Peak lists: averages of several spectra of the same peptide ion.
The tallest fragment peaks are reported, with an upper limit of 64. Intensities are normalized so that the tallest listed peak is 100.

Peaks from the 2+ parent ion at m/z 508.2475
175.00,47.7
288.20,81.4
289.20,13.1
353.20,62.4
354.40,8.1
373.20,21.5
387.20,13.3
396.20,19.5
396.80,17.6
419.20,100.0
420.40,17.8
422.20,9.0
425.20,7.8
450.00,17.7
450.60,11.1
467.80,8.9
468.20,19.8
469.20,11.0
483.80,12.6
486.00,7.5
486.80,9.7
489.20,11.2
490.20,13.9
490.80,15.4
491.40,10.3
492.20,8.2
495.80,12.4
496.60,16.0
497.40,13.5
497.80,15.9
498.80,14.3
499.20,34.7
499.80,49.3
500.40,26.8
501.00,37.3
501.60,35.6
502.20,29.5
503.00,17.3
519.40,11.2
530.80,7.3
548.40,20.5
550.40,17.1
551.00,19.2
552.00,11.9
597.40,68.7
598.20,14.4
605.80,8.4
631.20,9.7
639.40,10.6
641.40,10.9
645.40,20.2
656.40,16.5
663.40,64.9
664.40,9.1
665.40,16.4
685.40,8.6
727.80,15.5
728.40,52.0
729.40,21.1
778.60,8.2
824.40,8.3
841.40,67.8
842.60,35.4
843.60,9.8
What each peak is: [(175.00, "y1 +R"), (288.20, "y2 +L"), (419.20, "y3 +M"), (548.40, "y4 +E"), (663.40, "y5 +D"), (353.20, "b3 +Q[Gln->pyro-Glu]LQ"), (468.20, "b4 +D"), (597.40, "b5 +E"), (728.40, "b6 +M"), (841.40, "b7 +L"), (824.40, "b7-NH3"), (499.20, "prec-H2O^2+"), (354.40, "b3 iso1"), (420.40, "y3 iso1"), (664.40, "y5 iso1"), (729.40, "b6 iso1"), (842.60, "b7 iso1")]
Interpretation: Q[Gln->pyro-Glu]LQDEMLR (confident)
Chemical formula: C42H70N12O15S; Calculated mass: 1014.4804 Da

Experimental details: The biological material was derived from Danio rerio. The peptide ions were fragmented by CID. Fragment masses are of low resolution, good to about 0.5 m/z.